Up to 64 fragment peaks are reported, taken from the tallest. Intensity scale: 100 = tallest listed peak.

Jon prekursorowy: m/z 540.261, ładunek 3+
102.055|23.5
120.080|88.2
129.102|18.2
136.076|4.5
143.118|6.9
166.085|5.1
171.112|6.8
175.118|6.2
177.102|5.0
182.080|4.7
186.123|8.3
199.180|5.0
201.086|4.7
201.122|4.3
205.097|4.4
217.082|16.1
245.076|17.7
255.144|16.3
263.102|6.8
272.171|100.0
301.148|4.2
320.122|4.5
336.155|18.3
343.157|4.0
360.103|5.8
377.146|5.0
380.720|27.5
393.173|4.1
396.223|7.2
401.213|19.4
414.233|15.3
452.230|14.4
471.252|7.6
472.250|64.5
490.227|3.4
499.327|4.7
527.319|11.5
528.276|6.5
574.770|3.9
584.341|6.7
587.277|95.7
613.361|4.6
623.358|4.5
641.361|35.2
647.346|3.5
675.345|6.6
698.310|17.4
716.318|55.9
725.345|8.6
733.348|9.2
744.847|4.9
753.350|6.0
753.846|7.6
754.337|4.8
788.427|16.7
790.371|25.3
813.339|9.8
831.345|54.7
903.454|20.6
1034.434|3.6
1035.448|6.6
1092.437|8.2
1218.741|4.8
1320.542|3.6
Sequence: LGKDLGGFDEDAEPR
ID confidence: 99%
Other possibilities: none
Chemical formula: C69H107N19O26
Monoisotopic mass: 1617.7635 Da
Explained intensity: 79%
Protein: 45 kDa calcium-binding protein (SDF4, Q9BRK5)
Protein positions: 83-97
Taxon: Homo sapiens
Neutral mass: 1617.761 Da
Residues whose order the peaks leave open: K3-D4
Peak annotations:
mz,ion
272.17,y2
587.28,y5
120.08,imm. F
472.25,y4
716.32,y6
831.35,y7
641.36,b7
102.06,imm. E
903.45,b9
401.21,y3
245.08,int DE
698.31,y6-H2O
788.43,b8
255.14,y2-NH3
217.08,int DE-CO
414.23,b4
452.23,b9(2+)
527.32,b5
813.34,y7-H2O
186.12,int GK
753.85,y14(2+) M+1
396.22,b4-H2O
143.12,a2
171.11,b2
263.10,int FD
584.34,b6
175.12,y1
753.35,y14(2+)
360.10,int DED
377.15,int GGFD
177.10,int GF-CO
201.09,int AE
613.36,a7
320.12,int GFD
205.10,int GF
301.15,int GKD
343.16,int DLGG

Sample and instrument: The biological material was derived from Homo sapiens. How were the ions fragmented? By HCD.